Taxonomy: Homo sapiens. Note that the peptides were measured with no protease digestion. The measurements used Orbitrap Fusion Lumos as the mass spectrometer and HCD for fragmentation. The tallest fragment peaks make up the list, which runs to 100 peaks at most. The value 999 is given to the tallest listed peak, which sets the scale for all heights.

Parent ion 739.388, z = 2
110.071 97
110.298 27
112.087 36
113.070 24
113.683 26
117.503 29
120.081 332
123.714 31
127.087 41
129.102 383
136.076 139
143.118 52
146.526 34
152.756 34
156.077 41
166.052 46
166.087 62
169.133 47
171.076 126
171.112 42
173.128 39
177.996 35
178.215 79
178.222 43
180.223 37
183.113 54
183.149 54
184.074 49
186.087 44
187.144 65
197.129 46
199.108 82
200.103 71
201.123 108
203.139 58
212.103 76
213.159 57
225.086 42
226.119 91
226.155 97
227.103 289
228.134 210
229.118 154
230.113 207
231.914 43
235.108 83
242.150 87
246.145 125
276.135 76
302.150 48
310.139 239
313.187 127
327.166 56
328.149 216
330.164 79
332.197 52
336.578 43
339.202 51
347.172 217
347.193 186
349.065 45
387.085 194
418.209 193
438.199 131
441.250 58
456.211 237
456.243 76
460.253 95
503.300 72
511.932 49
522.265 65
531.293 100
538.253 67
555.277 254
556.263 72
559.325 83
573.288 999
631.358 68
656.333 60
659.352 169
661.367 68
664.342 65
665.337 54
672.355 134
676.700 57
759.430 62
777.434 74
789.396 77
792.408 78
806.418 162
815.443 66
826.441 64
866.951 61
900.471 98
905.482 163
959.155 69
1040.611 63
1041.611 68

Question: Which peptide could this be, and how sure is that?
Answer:
1) FAQALQFVPETQV | very strong

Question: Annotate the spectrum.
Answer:
mz,ion
246.145,y2
347.193,y3
573.288,y5
672.355,y6
347.172,b3
418.209,b4
531.293,b5
659.352,b6
806.418,b7
905.482,b8
228.134,y2-H2O
229.118,y2-NH3
330.164,y3-NH3
555.277,y5-H2O
556.263,y5-NH3
789.396,b7-NH3
503.300,a5
631.358,a6
310.139,int PET-H2O
313.187,int QAL
328.149,int PET
456.211,int PETQ
460.253,int ALQF
120.081,imm(F)

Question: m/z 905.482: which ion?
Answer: m/z 905.482: b8, the first 8 residues (FAQALQFV), charge 1+.